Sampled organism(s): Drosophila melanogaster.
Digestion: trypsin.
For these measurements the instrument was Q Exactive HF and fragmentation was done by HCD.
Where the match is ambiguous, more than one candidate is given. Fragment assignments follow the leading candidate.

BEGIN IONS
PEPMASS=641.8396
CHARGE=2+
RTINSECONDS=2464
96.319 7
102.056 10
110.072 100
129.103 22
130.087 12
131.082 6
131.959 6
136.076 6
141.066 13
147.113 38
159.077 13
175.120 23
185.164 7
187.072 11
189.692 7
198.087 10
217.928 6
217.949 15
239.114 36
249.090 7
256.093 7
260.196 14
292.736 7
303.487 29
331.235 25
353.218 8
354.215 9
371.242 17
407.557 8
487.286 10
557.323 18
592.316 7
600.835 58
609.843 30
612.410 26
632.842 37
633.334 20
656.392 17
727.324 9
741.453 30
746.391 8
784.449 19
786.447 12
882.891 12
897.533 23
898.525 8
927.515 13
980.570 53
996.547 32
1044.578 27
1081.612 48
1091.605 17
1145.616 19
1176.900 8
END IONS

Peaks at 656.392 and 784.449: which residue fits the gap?
The peaks are 128.057 apart, matching glutamine (Q) with residue mass 128.059.

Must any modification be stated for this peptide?
Yes: oxidation on M3.

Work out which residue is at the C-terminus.
Arginine (R)

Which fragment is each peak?
175.120 = y1; 371.242 = y3; 557.323 = y4; 656.392 = y5; 784.449 = y6; 897.533 = y7; 1044.578 = y8; 1145.616 = y9; 239.114 = b2; 354.215 = y3-NH3; 980.570 = y8-CH4SO; 609.843 = parent-CH4SO++; 632.842 = parent-H2O++; 633.334 = parent-NH3++; 110.072 = imm(H)

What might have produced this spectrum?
{"HTM[Oxidation]LQVWPVR": 0.99}

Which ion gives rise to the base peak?
m/z 110.072 corresponds to imm(H), i.e. the immonium ion of histidine.

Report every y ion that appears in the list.
y1, y3, y4, y5, y6, y7, y8 and y9.

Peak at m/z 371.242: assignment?
The peak at m/z 371.242 is assigned to y3, which represents the last 3 residues (PVR), charge 1+.

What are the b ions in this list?
b2.